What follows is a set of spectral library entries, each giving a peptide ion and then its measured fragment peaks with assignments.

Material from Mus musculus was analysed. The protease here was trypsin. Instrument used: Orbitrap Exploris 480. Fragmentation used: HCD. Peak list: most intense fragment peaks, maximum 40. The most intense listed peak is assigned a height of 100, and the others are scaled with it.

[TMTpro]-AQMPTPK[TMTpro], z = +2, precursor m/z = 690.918
mz 175.120 intens 3
mz 230.172 intens 15
mz 232.179 intens 4
mz 233.182 intens 7
mz 305.216 intens 14 = intact tag
mz 319.212 intens 3
mz 348.258 intens 12 = a1
mz 376.254 intens 32 = b1
mz 387.240 intens 4
mz 388.290 intens 3
mz 418.301 intens 4
mz 451.323 intens 11 = y1
mz 476.318 intens 8 = a2
mz 504.313 intens 50 = b2
mz 548.376 intens 100 = y2
mz 585.341 intens 3
mz 592.364 intens 3
mz 607.360 intens 13 = a3
mz 631.413 intens 3 = y3-H2O
mz 635.355 intens 47 = b3
mz 649.424 intens 8 = y3
mz 659.409 intens 5
mz 669.938 intens 4
mz 702.452 intens 4
mz 706.447 intens 9
mz 728.467 intens 3 = y4-H2O
mz 746.478 intens 55 = y4
mz 789.428 intens 3
mz 805.461 intens 5 = a5
mz 833.456 intens 21 = b5
mz 877.520 intens 15 = y5
mz 988.556 intens 3 = y6-NH3
mz 1005.581 intens 3 = y6
mz 1076.616 intens 3
mz 1177.734 intens 5
mz 1209.685 intens 3
mz 1219.692 intens 15
mz 1223.699 intens 13
mz 1224.704 intens 13
mz 1225.708 intens 19
Chance of being right: 99%

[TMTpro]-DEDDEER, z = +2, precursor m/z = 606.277
mz 136.077 intens 7
mz 138.056 intens 9
mz 158.094 intens 14 = y1-NH3
mz 162.077 intens 6
mz 175.120 intens 71 = y1
mz 244.131 intens 6
mz 245.079 intens 7 = ED internal
mz 253.095 intens 5
mz 259.062 intens 11
mz 260.046 intens 13
mz 269.126 intens 11
mz 287.138 intens 5 = y2-NH3
mz 301.073 intens 14
mz 304.164 intens 65 = y2
mz 403.104 intens 6
mz 415.197 intens 6 = y3-H2O
mz 420.244 intens 9 = b1
mz 433.207 intens 65 = y3
mz 531.207 intens 7 = y4-NH3
mz 535.157 intens 7
mz 548.235 intens 49 = y4
mz 549.288 intens 6 = b2
mz 588.181 intens 5
mz 646.235 intens 6 = y5-NH3
mz 663.262 intens 16 = y5
mz 664.315 intens 19 = b3
mz 774.294 intens 6 = y6-H2O
mz 779.343 intens 42 = b4
mz 792.305 intens 50 = y6
mz 880.393 intens 7 = a5
mz 908.388 intens 21 = b5
mz 1032.390 intens 6
mz 1033.380 intens 22
mz 1039.400 intens 7
mz 1049.408 intens 13
mz 1050.406 intens 65
mz 1051.406 intens 100
mz 1056.422 intens 22
mz 1079.403 intens 5
mz 1080.401 intens 6
Chance of being right: 99%

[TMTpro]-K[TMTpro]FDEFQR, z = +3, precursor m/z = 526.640
mz 120.082 intens 57 = immonium F
mz 158.094 intens 12 = y1-NH3
mz 159.093 intens 16
mz 175.120 intens 89 = y1
mz 230.172 intens 15
mz 232.179 intens 14
mz 286.153 intens 10 = y2-NH3
mz 286.164 intens 13
mz 305.216 intens 21 = intact tag
mz 327.682 intens 23
mz 336.687 intens 12
mz 363.201 intens 12
mz 434.261 intens 13
mz 450.249 intens 36 = y3
mz 451.323 intens 29
mz 500.313 intens 38 = b3++
mz 550.392 intens 25
mz 564.836 intens 30 = b4++
mz 579.292 intens 100 = y4
mz 708.393 intens 16
mz 708.889 intens 58
mz 709.388 intens 88
mz 712.397 intens 30
mz 841.392 intens 15 = y6
mz 1236.609 intens 10
mz 1238.605 intens 21
mz 1240.608 intens 20
mz 1244.623 intens 13
mz 1253.635 intens 36
mz 1255.631 intens 60
mz 1257.631 intens 80
mz 1259.630 intens 53
mz 1261.648 intens 42
mz 1263.652 intens 19
mz 1267.669 intens 19
mz 1269.668 intens 22
mz 1283.628 intens 11
mz 1286.629 intens 18
mz 1288.628 intens 11
mz 1289.643 intens 16
Chance of being right: 99%

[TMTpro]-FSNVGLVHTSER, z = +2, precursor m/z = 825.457
mz 156.078 intens 6
mz 175.120 intens 13 = y1
mz 230.172 intens 3
mz 233.182 intens 4
mz 305.216 intens 6 = intact tag
mz 424.291 intens 7 = a1
mz 452.286 intens 9 = b1
mz 492.244 intens 5 = y4
mz 612.277 intens 3 = y5-NH3
mz 629.304 intens 9 = y5
mz 653.363 intens 5 = b3
mz 724.436 intens 4 = a4
mz 752.431 intens 4 = b4
mz 809.454 intens 8 = b5
mz 816.953 intens 4
mz 817.445 intens 10
mz 898.479 intens 6 = y8
mz 899.482 intens 10
mz 922.540 intens 8 = b6
mz 923.542 intens 10
mz 998.550 intens 5
mz 1021.607 intens 6 = b7
mz 1022.610 intens 9
mz 1112.596 intens 5
mz 1198.627 intens 5 = y11
mz 1199.628 intens 14
mz 1315.660 intens 4
mz 1346.694 intens 5
mz 1418.733 intens 8
mz 1421.742 intens 3
mz 1429.732 intens 3
mz 1430.735 intens 3
mz 1455.728 intens 3
mz 1471.753 intens 9
mz 1472.748 intens 19
mz 1488.772 intens 26
mz 1489.771 intens 81
mz 1490.771 intens 100
mz 1495.787 intens 15
mz 1518.766 intens 5
Chance of being right: 99%

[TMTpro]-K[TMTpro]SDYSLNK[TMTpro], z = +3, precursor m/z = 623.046
mz 171.078 intens 23
mz 219.081 intens 43
mz 230.172 intens 76
mz 233.182 intens 26
mz 305.216 intens 66 = intact tag
mz 376.120 intens 18
mz 388.291 intens 27
mz 419.279 intens 14
mz 426.252 intens 20
mz 440.286 intens 27
mz 451.323 intens 56 = y1
mz 468.281 intens 71
mz 470.294 intens 54 = b3++
mz 551.826 intens 18 = b4++
mz 565.366 intens 39 = y2
mz 590.898 intens 15
mz 595.341 intens 21 = b5++
mz 678.452 intens 17 = y3
mz 679.418 intens 20
mz 680.421 intens 21
mz 765.483 intens 16 = y4
mz 776.470 intens 59
mz 777.474 intens 100
mz 784.462 intens 16
mz 853.500 intens 46
mz 853.997 intens 56
mz 855.501 intens 63
mz 856.504 intens 78
mz 928.550 intens 34 = y5
mz 1083.642 intens 15
mz 1084.639 intens 18 = b4-H2O
mz 1085.635 intens 24 = b4-H2O isotope
mz 1089.648 intens 28
mz 1130.611 intens 16 = y7
mz 1544.855 intens 30
mz 1546.849 intens 37
mz 1552.868 intens 33
mz 1554.876 intens 48
mz 1556.880 intens 51
mz 1558.886 intens 36
Chance of being right: 99%

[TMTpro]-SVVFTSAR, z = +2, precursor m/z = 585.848
mz 120.082 intens 26 = immonium F
mz 136.077 intens 20
mz 158.093 intens 18 = y1-NH3
mz 175.120 intens 50 = y1
mz 229.131 intens 10 = y2-NH3
mz 230.172 intens 11
mz 246.158 intens 8 = y2
mz 305.216 intens 10 = intact tag
mz 308.693 intens 26
mz 316.164 intens 8 = y3-NH3
mz 322.690 intens 16
mz 392.249 intens 14 = b1
mz 406.265 intens 10
mz 451.323 intens 22
mz 467.244 intens 13
mz 489.304 intens 7
mz 491.318 intens 26 = b2
mz 507.313 intens 27
mz 579.384 intens 7
mz 590.388 intens 49 = b3
mz 616.379 intens 10
mz 644.374 intens 19
mz 674.422 intens 11
mz 676.436 intens 20
mz 692.432 intens 8
mz 737.456 intens 20 = b4
mz 779.446 intens 8 = y7
mz 941.524 intens 12
mz 992.530 intens 15
mz 995.544 intens 9
mz 996.539 intens 12
mz 997.542 intens 12
mz 998.546 intens 13
mz 1008.554 intens 31
mz 1009.552 intens 76
mz 1010.552 intens 100
mz 1013.562 intens 85
mz 1014.565 intens 97
mz 1016.569 intens 86
mz 1043.564 intens 8
Chance of being right: 99%